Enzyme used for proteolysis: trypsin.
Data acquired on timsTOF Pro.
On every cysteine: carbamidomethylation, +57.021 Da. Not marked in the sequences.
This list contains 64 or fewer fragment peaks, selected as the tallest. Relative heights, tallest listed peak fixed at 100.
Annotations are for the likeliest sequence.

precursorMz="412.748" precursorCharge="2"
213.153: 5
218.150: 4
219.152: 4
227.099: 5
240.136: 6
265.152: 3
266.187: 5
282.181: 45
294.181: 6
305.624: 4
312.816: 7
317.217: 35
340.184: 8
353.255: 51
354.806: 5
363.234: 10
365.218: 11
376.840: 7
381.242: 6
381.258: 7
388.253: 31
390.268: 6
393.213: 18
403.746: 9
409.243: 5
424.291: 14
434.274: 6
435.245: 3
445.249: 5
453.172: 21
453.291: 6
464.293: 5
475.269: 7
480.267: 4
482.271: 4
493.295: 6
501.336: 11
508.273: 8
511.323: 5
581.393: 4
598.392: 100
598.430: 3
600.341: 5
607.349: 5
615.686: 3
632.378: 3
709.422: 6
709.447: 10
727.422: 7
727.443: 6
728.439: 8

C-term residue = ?
K = lysine.

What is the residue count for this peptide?
8 amino acid residues.

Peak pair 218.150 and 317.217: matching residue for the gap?
Peak-to-peak difference 99.067; matches valine (V), residue mass 99.068.

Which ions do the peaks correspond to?
ion	m/z
y6	598.392
PLA internal	282.181
y3	317.217
y4	388.253
y5	501.336
precursor-H2O++	403.746
EPL internal	340.184
b5	508.273
y7	727.443
y7-H2O	709.422
b2	227.099
b6	607.349
y2	218.150

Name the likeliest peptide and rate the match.
PEPLAVAK (high)

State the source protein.
Electron transfer flavoprotein subunit beta (CCNA_00764, A0A0H3C4K0), residues 92 to 99.

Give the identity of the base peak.
Identity of m/z 598.392: y6 - the last 6 residues (PLAVAK), charge 1+.

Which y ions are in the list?
y2, y3, y4, y5, y6 and y7.

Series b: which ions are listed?
b2, b5 and b6.